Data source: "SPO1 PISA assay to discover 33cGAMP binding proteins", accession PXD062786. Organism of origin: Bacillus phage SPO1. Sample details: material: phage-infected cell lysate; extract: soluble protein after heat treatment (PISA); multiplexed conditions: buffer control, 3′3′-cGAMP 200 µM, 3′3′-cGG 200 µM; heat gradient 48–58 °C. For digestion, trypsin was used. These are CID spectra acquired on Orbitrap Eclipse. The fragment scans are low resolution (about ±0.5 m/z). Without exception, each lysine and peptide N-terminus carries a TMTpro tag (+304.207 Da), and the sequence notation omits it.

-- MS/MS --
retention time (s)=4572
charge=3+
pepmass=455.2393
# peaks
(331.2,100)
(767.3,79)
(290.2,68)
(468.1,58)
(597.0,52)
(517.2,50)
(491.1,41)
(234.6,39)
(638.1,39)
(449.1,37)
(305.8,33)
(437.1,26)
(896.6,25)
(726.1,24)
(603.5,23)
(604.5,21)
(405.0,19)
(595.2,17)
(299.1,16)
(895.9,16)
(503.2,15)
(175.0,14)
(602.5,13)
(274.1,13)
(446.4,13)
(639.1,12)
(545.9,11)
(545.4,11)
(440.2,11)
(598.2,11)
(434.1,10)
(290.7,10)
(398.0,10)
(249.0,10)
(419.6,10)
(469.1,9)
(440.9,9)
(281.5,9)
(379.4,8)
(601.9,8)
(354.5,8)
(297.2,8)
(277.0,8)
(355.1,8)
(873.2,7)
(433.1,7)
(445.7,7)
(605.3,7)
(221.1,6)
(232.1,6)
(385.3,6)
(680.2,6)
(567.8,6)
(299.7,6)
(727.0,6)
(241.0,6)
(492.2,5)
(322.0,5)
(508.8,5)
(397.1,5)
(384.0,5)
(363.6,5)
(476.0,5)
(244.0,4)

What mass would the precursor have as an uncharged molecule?
1362.696 Da, where the mass equals 3 times (m/z − 1.00728).

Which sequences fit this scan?
WFEEHGVR
Probability correct: 99%

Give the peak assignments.
175.0 is y1 | 274.1 is y2 | 331.2 is y3 | 468.1 is y4 | 234.6 is y4++ | 597.0 is y5 | 299.1 is y5++ | 726.1 is y6 | 363.6 is y6++ | 873.2 is y7 | 437.1 is y7++ | 491.1 is b1 | 638.1 is b2 | 767.3 is b3 | 517.2 is b5++ | 545.9 is b6++ | 595.2 is b7++ | 469.1 is y4 isotope | 492.2 is b1 isotope | 639.1 is b2 isotope | 727.0 is y6 isotope

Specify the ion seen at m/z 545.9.
For m/z 545.9, the assignment is b6++: the first 6 residues (WFEEHG), charge 2+.

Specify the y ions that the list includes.
y1, y2, y3, y4, y5, y6 and y7.

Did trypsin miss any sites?
Zero missed sites.